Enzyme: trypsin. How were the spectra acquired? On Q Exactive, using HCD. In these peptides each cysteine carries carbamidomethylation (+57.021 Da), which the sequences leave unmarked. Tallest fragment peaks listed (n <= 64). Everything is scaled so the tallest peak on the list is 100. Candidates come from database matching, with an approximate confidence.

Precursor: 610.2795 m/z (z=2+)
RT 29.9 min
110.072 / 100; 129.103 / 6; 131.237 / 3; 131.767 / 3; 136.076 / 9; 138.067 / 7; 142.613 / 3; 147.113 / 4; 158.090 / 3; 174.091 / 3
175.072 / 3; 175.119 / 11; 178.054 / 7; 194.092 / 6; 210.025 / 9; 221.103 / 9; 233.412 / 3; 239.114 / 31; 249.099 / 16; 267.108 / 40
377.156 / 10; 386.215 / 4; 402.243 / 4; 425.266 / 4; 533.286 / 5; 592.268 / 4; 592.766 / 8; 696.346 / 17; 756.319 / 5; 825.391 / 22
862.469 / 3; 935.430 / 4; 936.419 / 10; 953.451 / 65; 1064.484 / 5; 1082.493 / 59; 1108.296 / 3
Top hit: HEQEYMQVR
Chance of being right: 0.99
Share of listed intensity explained: 81%
Backbone bonds with an ion: 7 of 8
Assignments:
y1 175.119
y3 402.243
y4 533.286
y5 696.346
y6 825.391
y7 953.451
y8 1082.493
b2 267.108
y1-NH3 158.090
y7-H2O 935.430
y7-NH3 936.419
y8-H2O 1064.484
b2-H2O 249.099
b3-H2O 377.156
a2 239.114
imm H 110.072
imm Y 136.076